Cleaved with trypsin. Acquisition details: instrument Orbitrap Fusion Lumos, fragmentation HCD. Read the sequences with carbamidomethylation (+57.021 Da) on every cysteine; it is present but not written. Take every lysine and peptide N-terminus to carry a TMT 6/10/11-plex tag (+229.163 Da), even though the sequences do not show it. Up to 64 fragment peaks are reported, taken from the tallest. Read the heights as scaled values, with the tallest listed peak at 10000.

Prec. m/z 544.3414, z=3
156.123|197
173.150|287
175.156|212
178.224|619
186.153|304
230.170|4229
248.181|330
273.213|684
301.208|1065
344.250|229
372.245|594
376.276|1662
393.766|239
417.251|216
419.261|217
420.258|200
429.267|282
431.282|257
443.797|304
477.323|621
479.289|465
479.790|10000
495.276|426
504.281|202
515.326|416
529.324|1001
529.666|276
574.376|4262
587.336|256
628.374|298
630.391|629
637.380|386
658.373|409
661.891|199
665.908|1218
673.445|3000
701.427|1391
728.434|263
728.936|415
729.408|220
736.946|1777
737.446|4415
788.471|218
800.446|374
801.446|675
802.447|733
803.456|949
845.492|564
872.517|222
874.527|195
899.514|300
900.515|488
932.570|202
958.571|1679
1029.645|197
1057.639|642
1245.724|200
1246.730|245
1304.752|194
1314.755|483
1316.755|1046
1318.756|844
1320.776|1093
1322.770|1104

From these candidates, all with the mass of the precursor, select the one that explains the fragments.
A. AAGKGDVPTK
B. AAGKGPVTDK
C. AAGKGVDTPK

A

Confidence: 99%
Peak labels: 479.790 [b6(2+)], 574.376 [y3], 230.170 [cleaved tag], 673.445 [y4], 958.571 [b6], 376.276 [y1], 665.908 [y9(2+)], 301.208 [b1], 529.324 [b7(2+)], 273.213 [a1], 1057.639 [b7], 630.391 [y8(2+)], 477.323 [y2], 372.245 [b2], 845.492 [y6], 628.374 [b9(2+)], 429.267 [b3], 587.336 [internal-GKGD], 393.766 [b4(2+)], 344.250 [a2], 788.471 [y5], 1029.645 [a7]